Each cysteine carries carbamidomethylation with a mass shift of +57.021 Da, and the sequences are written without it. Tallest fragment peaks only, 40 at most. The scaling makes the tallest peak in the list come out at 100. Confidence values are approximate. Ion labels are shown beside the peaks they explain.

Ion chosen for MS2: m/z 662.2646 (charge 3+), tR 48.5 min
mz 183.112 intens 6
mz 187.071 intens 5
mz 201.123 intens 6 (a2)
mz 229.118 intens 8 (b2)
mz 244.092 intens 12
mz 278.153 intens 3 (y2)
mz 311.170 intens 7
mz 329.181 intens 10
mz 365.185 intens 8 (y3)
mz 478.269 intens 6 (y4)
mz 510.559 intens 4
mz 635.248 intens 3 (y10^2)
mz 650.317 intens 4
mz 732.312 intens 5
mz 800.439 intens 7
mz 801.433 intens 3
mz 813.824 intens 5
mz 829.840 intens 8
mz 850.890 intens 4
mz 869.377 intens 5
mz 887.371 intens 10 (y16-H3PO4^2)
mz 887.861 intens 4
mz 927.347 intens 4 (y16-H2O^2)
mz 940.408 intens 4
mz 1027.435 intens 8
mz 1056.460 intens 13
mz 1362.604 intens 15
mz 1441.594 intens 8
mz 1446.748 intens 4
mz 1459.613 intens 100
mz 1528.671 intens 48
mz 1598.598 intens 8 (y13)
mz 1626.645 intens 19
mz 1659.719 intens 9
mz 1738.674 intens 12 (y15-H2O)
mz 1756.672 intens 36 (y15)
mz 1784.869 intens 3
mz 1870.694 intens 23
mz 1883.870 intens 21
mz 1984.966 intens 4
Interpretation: LDSADVDHS[Phospho]ENEDISMK
Match confidence: 0.90
Other contenders: none
PTMs: phosphorylation on S9 | Molecular formula: C76H122N21O37PS | Calculated mass: 1983.7769 Da | Intensity explained: 22% | Cleavages seen: 6 of 16 | Precursor neutral mass: 1983.772 Da | Residues whose order the peaks leave open: L1-D2, S3-A4, D5-D7, H8-D13, M16-K17

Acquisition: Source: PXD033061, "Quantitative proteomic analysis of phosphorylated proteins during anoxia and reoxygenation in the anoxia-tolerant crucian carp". Sample from Carassius carassius. Conditions of this sample: material: brain; extract: phosphopeptides (TiO2 enrichment). Enzyme: trypsin. The instrument used was Q Exactive.